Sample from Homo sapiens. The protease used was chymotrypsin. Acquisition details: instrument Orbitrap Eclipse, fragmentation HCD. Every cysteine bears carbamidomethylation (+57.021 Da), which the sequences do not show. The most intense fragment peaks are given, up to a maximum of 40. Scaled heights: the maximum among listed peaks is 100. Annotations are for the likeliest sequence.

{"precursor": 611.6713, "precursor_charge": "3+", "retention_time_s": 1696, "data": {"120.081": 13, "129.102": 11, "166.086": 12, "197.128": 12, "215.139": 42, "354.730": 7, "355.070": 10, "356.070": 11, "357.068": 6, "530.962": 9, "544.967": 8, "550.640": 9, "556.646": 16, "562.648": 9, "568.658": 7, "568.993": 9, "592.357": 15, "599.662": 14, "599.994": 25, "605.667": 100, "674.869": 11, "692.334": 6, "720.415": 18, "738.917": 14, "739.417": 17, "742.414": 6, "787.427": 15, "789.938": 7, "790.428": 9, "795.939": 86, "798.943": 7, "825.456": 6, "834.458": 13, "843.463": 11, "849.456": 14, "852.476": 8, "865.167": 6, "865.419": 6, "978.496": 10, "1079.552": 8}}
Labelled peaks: 120.081 (immonium F); 166.086 (y1); 215.139 (a2); 530.962 (y13 3+); 568.658 (y14 3+); 568.993 (y14 3+ isotope); 592.357 (y5); 605.667 (parent-H2O 3+); 674.869 (y11 2+); 720.415 (y6); 738.917 (y12 2+); 739.417 (y12 2+ isotope); 787.427 (y13-NH3 2+); 789.938 (b13-H2O 2+); 790.428 (b13-NH3 2+); 795.939 (y13 2+); 798.943 (b13 2+); 825.456 (b14-H2O 2+); 834.458 (b14 2+); 849.456 (y7); 852.476 (y14 2+); 978.496 (y8); 1079.552 (y9)
Assignment: EINKRITEEQARKAF
Confidence in the match: 99%
Elemental formula: C79H133N25O25
Mass error: +0.9 ppm
From protein: Disks large homolog 4 (DLG4, P78352)
Precursor neutral mass: 1831.992 Da
Residues whose order the peaks leave open: R5-I6, A11-K13